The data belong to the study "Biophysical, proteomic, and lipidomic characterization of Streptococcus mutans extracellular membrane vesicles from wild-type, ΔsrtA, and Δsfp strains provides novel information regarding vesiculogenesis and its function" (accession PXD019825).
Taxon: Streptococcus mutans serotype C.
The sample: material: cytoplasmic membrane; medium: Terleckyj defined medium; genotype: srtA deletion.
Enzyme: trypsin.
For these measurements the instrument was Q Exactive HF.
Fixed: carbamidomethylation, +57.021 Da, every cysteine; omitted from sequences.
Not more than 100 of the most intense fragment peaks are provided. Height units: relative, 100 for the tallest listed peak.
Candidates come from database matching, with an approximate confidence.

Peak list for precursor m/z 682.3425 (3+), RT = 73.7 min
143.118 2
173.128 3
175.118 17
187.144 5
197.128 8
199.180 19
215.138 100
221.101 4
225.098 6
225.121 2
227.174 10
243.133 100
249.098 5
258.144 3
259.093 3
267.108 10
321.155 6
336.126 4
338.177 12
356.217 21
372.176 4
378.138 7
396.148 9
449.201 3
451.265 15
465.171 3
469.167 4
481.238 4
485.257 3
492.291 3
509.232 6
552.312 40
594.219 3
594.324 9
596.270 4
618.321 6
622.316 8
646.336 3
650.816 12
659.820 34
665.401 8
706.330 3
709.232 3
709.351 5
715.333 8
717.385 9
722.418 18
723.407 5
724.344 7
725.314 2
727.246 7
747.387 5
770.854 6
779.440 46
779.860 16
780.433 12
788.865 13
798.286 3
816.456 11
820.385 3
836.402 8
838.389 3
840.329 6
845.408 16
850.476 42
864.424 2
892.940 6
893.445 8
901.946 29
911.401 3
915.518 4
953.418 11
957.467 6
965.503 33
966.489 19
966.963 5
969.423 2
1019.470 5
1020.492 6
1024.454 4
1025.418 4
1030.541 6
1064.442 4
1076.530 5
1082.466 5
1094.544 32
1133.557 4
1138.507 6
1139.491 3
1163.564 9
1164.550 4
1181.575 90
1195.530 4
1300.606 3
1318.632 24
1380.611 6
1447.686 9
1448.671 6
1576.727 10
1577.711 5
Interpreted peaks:
y1 +R 175.118
y2 +Y 338.177
y3 +I 451.265
y4 +T 552.312
y5 +L 665.401
y6 +G 722.418
y7 +G 779.440
y8 +A 850.476
y9 +D 965.503
y10 +E 1094.544
y11 +S 1181.575
y12 +H 1318.632
y12²⁺ 659.820
y13 +E 1447.686
y13²⁺ 724.344
y14 +E 1576.727
y14²⁺ 788.865
y15²⁺ +I 845.408
y16²⁺ +L 901.946
b2 +LE 243.133
b3 +L 356.217
y2-NH3 321.155
y10-H2O 1076.530
y11-H2O 1163.564
y11-NH3 1164.550
y12-H2O²⁺ 650.816
y13-H2O²⁺ 715.333
y14-H2O²⁺ 779.860
y15-H2O²⁺ 836.402
y16-H2O²⁺ 892.940
y17-H2O²⁺ 957.467
b2-H2O 225.121
a2 215.138
internal-LI-CO 199.180
internal-HS 225.098
internal-LI 227.174
internal-EH-H2O 249.098
internal-EE 259.093
internal-EH 267.108
internal-IEE 372.176
internal-EEH-H2O 378.138
internal-EEH 396.148
internal-HSED 469.167
internal-ELIE 485.257
internal-IEEH 509.232
y16-H2O²⁺ M+1 893.445
Candidates, best first:
  LELIEEHSEDAGGLTIYR, 0.99
Mods: none; Molecular formula: C89H141N23O32; Cleavages seen: 16 of 17; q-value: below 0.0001; Protein match: Threonine--tRNA ligase (thrS, Q8DT12); Observed mass: 2044.006 Da; Order taken from the database: L1-E2